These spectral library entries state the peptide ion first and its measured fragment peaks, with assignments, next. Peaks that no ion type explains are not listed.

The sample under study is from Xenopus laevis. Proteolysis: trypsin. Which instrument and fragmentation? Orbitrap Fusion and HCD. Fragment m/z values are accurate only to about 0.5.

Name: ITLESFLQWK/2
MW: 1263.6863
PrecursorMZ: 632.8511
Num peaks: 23
129.01 27 y1-H2O
187.05 100 a2
197.12 38 b2-H2O
215.08 81 b2
310.14 26 b3-H2O
315.19 12 y2-H2O
333.17 40 y2
361.21 18 y5^2
443.10 17 y3-H2O
444.06 24 y3-NH3
461.16 24 y3
574.35 29 y4
721.25 13 y5
722.18 8 y5 isotope
808.29 59 y6
809.29 29 y6 isotope
937.40 69 y7
938.33 41 y7 isotope
1033.62 7 y8-NH3
1050.47 47 y8
1133.47 7 y9-H2O
1134.62 7 y9-NH3
1151.46 33 y9
P(correct): 0.99

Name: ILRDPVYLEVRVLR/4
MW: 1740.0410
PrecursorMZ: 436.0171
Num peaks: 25
135.99 32 immonium Y
175.07 15 y1
199.16 4 a2
298.12 5 b5^2
321.78 33 y5^2
383.21 4 b3
442.82 32 y7^2
498.23 22 b4
499.29 6 b4 isotope
505.79 12 y12^3
524.37 100 y8^2
543.31 34 y4
573.95 11 y9^2
595.28 20 b5
622.35 13 y10^2
625.30 9 y5-NH3
666.36 7 a6
694.26 6 b6
695.24 3 b6 isotope
754.31 14 y6-NH3
755.30 5 y6-NH3 isotope
857.36 3 b7
867.50 5 y7-NH3
868.44 2 y7-NH3 isotope
1047.63 1 y8
P(correct): 0.99

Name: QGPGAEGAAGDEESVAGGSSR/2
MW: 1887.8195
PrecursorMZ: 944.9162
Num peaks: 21
175.06 8 y1
186.01 20 b2
243.98 12 y2-H2O
262.08 14 y2
266.15 8 b3-NH3
322.92 33 b4-NH3
394.20 22 b5-NH3
463.17 17 y5
523.01 21 b6-NH3
534.12 29 y6
597.35 18 b7
852.67 52 y19^2
936.08 100 p-H2O^2
1093.43 22 y11
1150.33 35 y12
1151.27 43 b13-H2O
1221.59 54 y13
1349.36 66 y15
1478.62 27 y16
1479.58 11 y16 isotope
1606.39 6 y18
P(correct): 0.99

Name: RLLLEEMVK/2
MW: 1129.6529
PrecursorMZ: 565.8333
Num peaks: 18
129.03 53 a1 or y1-H2O
147.03 83 y1
228.16 8 y2-H2O
246.10 29 y2
313.18 7 b5^2
377.20 14 y3
496.23 10 b4
506.20 8 y4
625.31 27 b5
626.33 9 b5 isotope
726.37 12 a6
754.36 100 b6
755.35 61 b6 isotope
857.38 22 a7
885.39 89 b7
886.36 64 b7 isotope
956.49 45 a8 or y8-H2O
984.42 42 b8
P(correct): 0.99